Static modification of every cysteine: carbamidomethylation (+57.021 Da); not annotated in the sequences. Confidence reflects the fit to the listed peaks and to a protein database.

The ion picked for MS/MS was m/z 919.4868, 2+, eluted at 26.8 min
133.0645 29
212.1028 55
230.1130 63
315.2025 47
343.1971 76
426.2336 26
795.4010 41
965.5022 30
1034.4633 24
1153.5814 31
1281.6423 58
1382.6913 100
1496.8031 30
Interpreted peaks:
212.1028,b3-18
230.1130,b3
315.2025,a4
343.1971,b4
795.4010,y7
965.5022,y9
1153.5814,y11
1281.6423,y13
1382.6913,y14
Likeliest peptide: GTALITGASTGIGSIYAER
Assignment confidence: probable
PTMs: none
Chemical formula: C79H132N22O28
Intensity explained: 82%
Neutral mass: 1836.959 Da

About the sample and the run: enzyme=trypsin. Which instrument? Orbitrap Astral.